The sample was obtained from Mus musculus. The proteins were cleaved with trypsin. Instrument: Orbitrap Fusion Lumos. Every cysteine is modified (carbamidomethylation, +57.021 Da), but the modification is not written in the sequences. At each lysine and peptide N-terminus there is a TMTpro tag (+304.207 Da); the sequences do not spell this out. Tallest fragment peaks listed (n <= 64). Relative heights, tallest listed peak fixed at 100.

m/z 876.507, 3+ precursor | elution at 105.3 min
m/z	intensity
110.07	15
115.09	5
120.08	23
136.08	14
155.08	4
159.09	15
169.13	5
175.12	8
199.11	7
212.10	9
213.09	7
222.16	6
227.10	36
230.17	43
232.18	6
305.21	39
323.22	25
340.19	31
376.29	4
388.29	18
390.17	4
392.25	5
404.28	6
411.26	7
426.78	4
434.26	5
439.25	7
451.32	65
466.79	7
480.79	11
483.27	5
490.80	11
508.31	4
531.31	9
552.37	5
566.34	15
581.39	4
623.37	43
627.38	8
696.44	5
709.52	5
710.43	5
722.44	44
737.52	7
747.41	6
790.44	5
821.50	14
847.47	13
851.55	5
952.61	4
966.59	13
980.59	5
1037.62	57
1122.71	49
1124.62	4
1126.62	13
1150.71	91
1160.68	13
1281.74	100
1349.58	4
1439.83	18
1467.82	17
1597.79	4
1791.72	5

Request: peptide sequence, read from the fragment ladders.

Precursor: m/z 876.507; charge: 3+; neutral mass: 2626.499 Da.

y series, reading in from the C-terminus, initial value water plus a proton (19.018):
y1 451.32: +432.30 = K(+304.21)
y2 566.34: +115.02 = D
y3 623.37: +57.03 = G
y4 722.44: +99.07 = V
y5 821.50: +99.06 = V
y? 1160.68: +339.18 = a gap, not read here
MH+ minus the last y ion: 1466.83 = a gap, not read here

Reading the b ions from the N-terminus, with a proton (1.007) as the start:
b1 737.52: +736.51 = K(+304.21) with the terminal +304.21
b2 851.55: +114.03 = N
b3 980.59: +129.04 = E
b4 1037.62: +57.03 = G
b5 1150.71: +113.09 = L/I
b6 1281.74: +131.03 = M
b7 1467.82: +186.08 = W

So far the sequence reads KNEGLMW[339.18 Da]VVGDK, with masses in place of the unread parts. Mass does not tell L from I, so L stands for either.

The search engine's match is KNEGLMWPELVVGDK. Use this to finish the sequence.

- PEL: calculated 339.179, observed 339.18
Its calculated mass is 2626.497 Da, and the precursor gives 2626.499.

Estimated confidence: near certain, 99%
Peak labels:
* 451.32 = y1
* 566.34 = y2
* 623.37 = y3
* 722.44 = y4
* 821.50 = y5
* 1160.68 = y8
* 737.52 = b1
* 851.55 = b2
* 980.59 = b3
* 490.80 = b3^2+
* 1037.62 = b4
* 1150.71 = b5
* 1281.74 = b6
* 1467.82 = b7
* 847.47 = b9^2+
* 709.52 = a1
* 952.61 = a3
* 1122.71 = a5
* 1439.83 = a7
* 199.11 = int. PE-CO
* 227.10 = int. PE
* 340.19 = int. PEL
* 439.25 = int. PELV
* 159.09 = immonium W
* 305.21 = whole tag